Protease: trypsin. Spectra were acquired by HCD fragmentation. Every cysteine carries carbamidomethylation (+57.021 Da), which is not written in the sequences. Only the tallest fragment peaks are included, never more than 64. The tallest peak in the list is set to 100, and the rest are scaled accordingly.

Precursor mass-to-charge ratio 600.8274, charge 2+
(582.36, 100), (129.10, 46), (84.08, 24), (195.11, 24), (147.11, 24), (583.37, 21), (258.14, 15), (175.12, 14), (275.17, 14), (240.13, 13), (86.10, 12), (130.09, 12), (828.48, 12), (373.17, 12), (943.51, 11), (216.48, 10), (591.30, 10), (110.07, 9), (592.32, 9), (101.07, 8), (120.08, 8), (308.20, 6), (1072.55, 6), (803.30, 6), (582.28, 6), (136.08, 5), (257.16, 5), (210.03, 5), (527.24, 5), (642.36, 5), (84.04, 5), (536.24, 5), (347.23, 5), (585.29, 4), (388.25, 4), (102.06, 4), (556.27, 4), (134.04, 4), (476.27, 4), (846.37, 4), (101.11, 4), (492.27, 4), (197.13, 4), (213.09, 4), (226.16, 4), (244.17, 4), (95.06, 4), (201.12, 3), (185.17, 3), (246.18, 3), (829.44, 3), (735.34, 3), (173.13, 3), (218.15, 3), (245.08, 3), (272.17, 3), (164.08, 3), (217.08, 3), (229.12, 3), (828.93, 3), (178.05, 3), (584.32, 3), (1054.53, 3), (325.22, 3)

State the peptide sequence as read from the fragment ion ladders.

The neutral mass is 1199.640 Da for the 2+ precursor at m/z 600.8274.

The y series is read from the C-terminus and starts from water plus a proton (19.018):
y1 147.11: +128.09 = K
y2 246.18: +99.07 = V
y3 347.23: +101.05 = T
y4 476.27: +129.04 = E
y? 828.48: +352.21 = an unassigned stretch
y? 943.51: +115.03 = a gap consistent with D
y? 1072.55: +129.04 = E
From the last y ion to the whole peptide (MH+): 128.10 = K

b ladder as read from the N-terminus, with a proton (1.007) as the base:
b2 258.14: +257.13 = a gap, perhaps A + W, or E + K, or R + T
b3 373.17: +115.03 = a gap consistent with D

From these steps alone: KE[gap 115.03][gap 352.21]ETVK.

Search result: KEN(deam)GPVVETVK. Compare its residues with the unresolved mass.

115.03 = N(deam) (calculated 115.027)
352.21 = GPVV (calculated 352.211)
Peptide mass: 1199.640 Da (calculated).

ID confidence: 0.99
Annotated peaks: [(84.04, "immonium E-H2O"), (84.08, "immonium K-NH3"), (101.11, "a1"), (102.06, "immonium E"), (129.10, "y1-H2O"), (130.09, "y1-NH3"), (147.11, "y1"), (240.13, "b2-H2O"), (246.18, "y2"), (258.14, "b2"), (347.23, "y3"), (373.17, "b3"), (476.27, "y4"), (828.48, "y8"), (943.51, "y9"), (1072.55, "y10")]